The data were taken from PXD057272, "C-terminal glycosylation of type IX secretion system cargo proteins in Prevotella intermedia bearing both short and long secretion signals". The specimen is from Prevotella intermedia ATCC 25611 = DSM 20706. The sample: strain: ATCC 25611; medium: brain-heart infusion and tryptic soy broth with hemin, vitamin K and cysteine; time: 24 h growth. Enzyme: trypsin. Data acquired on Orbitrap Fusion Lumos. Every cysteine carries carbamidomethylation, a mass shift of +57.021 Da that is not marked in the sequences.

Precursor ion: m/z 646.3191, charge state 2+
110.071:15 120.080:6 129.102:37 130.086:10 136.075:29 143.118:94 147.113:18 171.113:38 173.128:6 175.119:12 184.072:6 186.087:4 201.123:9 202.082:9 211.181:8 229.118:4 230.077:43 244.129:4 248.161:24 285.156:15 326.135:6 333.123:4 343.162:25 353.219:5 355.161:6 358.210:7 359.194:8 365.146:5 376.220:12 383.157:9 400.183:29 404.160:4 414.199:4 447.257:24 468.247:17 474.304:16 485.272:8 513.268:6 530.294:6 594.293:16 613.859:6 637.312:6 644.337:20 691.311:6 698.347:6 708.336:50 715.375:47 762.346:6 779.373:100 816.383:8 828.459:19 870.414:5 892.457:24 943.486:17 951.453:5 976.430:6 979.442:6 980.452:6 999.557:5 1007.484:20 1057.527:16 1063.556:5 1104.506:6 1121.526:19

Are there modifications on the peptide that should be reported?
Yes, this peptide has oxidation on M8.

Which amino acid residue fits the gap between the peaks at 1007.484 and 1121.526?
The difference is 114.042, which corresponds to asparagine (N), residue mass 114.043.

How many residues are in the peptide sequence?
The peptide is 12 residues long.

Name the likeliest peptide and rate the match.
GINDLANM(ox)AQTK
Certainty: 0.99

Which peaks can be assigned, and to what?
| m/z | ion |
|---|---|
| 129.102 | y1-H2O |
| 130.086 | y1-NH3 |
| 143.118 | a2 |
| 147.113 | y1 |
| 171.113 | b2 |
| 186.087 | internal AN |
| 201.123 | internal DL-CO |
| 202.082 | internal ND-CO |
| 229.118 | internal DL |
| 230.077 | internal ND |
| 248.161 | y2 |
| 285.156 | b3 |
| 333.123 | internal ANM(ox) |
| 343.162 | internal IND |
| 358.210 | y3-H2O |
| 359.194 | y3-NH3 |
| 376.220 | y3 |
| 383.157 | b4-NH3 |
| 400.183 | b4 |
| 404.160 | internal ANM(ox)A |
| 414.199 | internal NDLA |
| 447.257 | y4 |
| 485.272 | a5 |
| 513.268 | b5 |
| 530.294 | y5-CH4SO |
| 594.293 | y5 |
| 637.312 | p-H2O^2 |
| 644.337 | y6-CH4SO |
| 691.311 | y6-NH3 |
| 698.347 | b7 |
| 708.336 | y6 |
| 715.375 | y7-CH4SO |
| 762.346 | y7-NH3 |
| 779.373 | y7 |
| 828.459 | y8-CH4SO |
| 892.457 | y8 |
| 943.486 | y9-CH4SO |
| 1007.484 | y9 |
| 1057.527 | y10-CH4SO |
| 1104.506 | y10-NH3 |
| 1121.526 | y10 |

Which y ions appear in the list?
y1, y2, y3, y4, y5, y6, y7, y8, y9 and y10.

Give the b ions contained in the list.
b2, b3, b4, b5 and b7.

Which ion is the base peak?
The ion y7 accounts for m/z 779.373: the last 7 residues (ANMAQTK), charge 1+.